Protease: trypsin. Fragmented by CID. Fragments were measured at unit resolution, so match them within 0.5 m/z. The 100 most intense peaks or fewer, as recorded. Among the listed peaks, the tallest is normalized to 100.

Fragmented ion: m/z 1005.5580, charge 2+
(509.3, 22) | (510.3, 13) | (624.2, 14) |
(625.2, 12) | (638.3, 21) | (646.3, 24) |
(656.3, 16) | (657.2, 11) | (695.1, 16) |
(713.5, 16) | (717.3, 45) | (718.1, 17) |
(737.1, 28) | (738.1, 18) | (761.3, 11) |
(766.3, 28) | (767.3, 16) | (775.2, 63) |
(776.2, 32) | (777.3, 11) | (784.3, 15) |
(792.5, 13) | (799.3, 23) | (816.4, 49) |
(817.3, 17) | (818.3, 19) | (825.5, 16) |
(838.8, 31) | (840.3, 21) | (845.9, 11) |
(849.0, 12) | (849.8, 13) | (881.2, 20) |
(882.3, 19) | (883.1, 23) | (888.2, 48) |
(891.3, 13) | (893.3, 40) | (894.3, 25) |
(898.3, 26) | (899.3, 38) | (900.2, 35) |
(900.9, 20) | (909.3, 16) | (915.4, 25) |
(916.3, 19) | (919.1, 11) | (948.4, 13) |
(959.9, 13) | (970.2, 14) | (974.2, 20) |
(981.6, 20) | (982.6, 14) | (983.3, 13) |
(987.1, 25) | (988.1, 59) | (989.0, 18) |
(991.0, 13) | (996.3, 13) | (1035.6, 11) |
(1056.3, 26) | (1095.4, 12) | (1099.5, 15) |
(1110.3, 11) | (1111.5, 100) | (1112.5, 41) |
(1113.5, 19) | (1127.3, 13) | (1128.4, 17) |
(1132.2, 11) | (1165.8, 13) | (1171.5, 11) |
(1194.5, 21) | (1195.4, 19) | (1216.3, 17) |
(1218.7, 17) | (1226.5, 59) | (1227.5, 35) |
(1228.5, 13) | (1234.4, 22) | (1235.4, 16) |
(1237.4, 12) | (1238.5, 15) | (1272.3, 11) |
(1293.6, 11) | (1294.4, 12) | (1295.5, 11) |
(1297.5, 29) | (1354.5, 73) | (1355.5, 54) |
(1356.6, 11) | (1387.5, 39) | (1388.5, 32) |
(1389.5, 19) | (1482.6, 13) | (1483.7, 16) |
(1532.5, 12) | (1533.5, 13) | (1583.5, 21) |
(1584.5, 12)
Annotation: 646.3 is y(6), 717.3 is y(7) +A, 816.4 is y(8) +V, 915.4 is y(9) +V, 1111.5 is y(11) +PV, 1226.5 is y(12) +D, 1297.5 is y(13) +A, 1354.5 is y(14) +G, 1482.6 is y(15) +Q, 792.5 is y(16)^2 +T, 849.0 is y(17)^2 +I, 656.3 is b(6), 784.3 is b(8) +GA, 899.3 is b(9) +D, 1095.4 is b(11) +PV, 1194.5 is b(12) +V, 1293.6 is b(13) +V, 799.3 is y(8)-NH3, 638.3 is b(6)-H2O, 766.3 is b(8)-H2O, 881.2 is b(9)-H2O, 898.3 is y(9)-NH3 or y(18)^2, 718.1 is y(7)+i, 817.3 is y(8)+i, 1112.5 is y(11)+i, 1195.4 is b(12)+i, 1227.5 is y(12)+i, 1355.5 is y(14)+i, 1483.7 is y(15)+i
Best candidate: ITVITQGADPVVVAEDGVVK [0.99]
Modifications: none
Formula: C89H152N22O30
Intensity explained: 39%
Bonds covered: 11 of 19
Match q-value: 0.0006
Observed mass: 2009.101 Da